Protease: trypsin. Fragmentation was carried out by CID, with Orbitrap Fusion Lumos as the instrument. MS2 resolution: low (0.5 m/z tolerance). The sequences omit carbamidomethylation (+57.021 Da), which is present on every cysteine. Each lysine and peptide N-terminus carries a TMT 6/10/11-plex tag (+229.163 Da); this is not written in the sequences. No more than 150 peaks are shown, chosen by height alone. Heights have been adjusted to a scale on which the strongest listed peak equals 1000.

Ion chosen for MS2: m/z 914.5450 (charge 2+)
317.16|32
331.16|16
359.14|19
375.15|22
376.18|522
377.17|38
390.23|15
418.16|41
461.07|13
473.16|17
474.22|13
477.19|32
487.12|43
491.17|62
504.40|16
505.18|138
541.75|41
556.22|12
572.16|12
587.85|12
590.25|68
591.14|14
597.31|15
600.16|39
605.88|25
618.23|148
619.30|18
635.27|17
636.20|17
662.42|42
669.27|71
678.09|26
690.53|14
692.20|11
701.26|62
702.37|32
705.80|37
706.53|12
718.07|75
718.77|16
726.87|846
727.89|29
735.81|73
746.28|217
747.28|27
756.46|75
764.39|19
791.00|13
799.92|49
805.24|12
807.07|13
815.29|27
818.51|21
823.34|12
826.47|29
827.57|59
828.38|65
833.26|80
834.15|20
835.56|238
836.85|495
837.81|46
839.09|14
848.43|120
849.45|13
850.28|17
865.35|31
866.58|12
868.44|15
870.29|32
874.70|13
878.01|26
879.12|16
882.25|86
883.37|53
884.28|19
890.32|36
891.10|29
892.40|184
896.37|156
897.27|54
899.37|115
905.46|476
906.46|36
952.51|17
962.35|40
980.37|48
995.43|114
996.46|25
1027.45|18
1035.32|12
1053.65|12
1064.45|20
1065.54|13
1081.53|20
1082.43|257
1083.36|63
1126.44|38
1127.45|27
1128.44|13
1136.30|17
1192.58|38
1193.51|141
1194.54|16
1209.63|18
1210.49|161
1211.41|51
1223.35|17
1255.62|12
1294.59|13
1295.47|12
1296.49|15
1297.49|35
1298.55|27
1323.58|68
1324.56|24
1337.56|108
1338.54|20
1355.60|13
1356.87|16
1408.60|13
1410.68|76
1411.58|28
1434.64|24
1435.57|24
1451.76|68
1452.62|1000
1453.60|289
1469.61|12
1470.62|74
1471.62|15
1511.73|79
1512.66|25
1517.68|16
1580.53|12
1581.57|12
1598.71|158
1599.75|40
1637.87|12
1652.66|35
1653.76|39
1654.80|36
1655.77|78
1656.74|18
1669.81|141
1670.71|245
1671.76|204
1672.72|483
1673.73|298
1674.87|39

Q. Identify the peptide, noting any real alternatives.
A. STSIQSFKDK (almost certain)

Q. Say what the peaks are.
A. 317.16 = b1, 376.18 = y1, 377.17 = y1 isotope, 418.16 = b2, 477.19 = a3, 487.12 = b3-H2O, 491.17 = y2, 505.18 = b3, 541.75 = y5++, 590.25 = a4, 600.16 = b4-H2O, 618.23 = b4, 619.30 = b4 isotope, 705.80 = y8++, 726.87 = b9++, 746.28 = b5, 747.28 = b5 isotope, 815.29 = b6-H2O, 833.26 = b6, 834.15 = b6 isotope, 848.43 = y3, 849.45 = y3 isotope, 905.46 = prec-H2O++, 962.35 = b7-H2O, 980.37 = b7, 995.43 = y4, 996.46 = y4 isotope, 1082.43 = y5, 1083.36 = y5 isotope, 1192.58 = y6-H2O, 1193.51 = y6-NH3, 1194.54 = y6-NH3 isotope, 1210.49 = y6, 1211.41 = y6 isotope, 1323.58 = y7, 1324.56 = y7 isotope, 1337.56 = b8, 1338.54 = b8 isotope, 1410.68 = y8, 1411.58 = y8 isotope, 1434.64 = b9-H2O, 1452.62 = b9, 1453.60 = b9 isotope, 1511.73 = y9, 1512.66 = y9 isotope

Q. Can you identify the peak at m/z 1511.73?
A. m/z: 1511.73 | Ion: y9 | Description: the last 9 residues (TSIQSFKDK), charge 1+

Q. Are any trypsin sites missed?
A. missed=1; after K8.